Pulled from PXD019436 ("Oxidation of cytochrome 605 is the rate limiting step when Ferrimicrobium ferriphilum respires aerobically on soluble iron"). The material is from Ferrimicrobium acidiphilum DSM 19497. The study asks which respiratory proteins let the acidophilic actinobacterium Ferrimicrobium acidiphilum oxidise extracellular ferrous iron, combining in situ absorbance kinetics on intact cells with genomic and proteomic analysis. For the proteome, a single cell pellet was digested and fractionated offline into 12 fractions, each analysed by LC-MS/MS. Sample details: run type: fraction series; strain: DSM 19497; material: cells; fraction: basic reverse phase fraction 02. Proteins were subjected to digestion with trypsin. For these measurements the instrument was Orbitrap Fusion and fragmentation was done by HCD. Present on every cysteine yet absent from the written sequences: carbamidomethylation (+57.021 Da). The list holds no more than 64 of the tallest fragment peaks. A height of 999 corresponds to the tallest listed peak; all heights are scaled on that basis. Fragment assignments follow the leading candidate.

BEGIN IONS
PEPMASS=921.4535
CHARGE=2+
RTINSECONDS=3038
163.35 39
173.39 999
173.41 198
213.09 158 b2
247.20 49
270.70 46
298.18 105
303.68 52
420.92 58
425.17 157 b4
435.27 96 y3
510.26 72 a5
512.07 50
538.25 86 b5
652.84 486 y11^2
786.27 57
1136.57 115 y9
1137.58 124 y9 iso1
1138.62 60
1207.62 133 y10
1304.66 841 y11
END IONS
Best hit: (pyro)-QTPDIPAGCQWGIFLR, probability 0.90
Mass error: -0.3 ppm
Bond coverage: 6 of 15
Protein: maltose alpha-D-glucosyltransferase (treS, A0A0D8FYM6)
Position in protein: 302-317
Observed mass: 1840.892 Da